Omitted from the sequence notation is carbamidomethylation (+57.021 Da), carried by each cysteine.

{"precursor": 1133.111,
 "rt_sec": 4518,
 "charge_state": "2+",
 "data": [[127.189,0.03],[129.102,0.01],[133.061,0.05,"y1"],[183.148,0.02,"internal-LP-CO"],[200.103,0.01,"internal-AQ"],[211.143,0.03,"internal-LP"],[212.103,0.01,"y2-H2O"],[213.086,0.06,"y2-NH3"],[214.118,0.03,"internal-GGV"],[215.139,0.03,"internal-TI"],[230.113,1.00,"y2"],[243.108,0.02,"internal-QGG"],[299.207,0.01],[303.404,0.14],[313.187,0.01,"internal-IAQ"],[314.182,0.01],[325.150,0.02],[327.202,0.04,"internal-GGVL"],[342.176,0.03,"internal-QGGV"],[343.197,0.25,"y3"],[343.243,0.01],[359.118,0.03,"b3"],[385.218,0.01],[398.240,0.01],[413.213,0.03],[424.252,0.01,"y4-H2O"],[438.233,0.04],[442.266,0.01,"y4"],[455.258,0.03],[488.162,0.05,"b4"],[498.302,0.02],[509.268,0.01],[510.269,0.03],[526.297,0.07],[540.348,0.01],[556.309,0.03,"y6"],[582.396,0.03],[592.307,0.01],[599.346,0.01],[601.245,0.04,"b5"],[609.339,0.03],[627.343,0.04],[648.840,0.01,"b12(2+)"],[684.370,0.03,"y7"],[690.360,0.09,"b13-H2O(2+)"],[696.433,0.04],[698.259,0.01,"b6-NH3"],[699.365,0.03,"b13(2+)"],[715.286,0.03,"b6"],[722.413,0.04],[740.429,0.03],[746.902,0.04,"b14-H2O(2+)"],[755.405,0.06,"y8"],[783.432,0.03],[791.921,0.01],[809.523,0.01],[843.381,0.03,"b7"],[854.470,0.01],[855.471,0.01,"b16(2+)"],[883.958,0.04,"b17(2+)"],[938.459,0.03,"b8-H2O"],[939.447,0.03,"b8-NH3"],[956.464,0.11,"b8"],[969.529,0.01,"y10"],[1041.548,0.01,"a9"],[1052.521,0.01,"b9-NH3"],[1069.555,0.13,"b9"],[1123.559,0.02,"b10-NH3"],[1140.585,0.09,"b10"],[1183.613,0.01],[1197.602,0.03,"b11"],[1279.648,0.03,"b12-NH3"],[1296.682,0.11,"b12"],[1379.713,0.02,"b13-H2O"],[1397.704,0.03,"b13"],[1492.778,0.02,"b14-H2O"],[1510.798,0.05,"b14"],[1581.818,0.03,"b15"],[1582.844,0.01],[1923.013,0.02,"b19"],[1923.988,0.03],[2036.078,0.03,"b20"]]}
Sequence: NDEELNKLLAGVTIAQGGVLPN
Assignment confidence: firm
Modified residues: none
Calculated monoisotopic mass: 2264.2012 Da
Cleavages seen: 19 of 21
Protein: Histone H2A (2, A0A2B4RZG4)
Location: 89-110
Precursor neutral mass: 2264.207 Da
Specificity: one end was not made by the enzyme
Order not fixed by the main ion series: N1-E3

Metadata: Proteins were cut into peptides with trypsin. The experiment used HCD for fragmentation.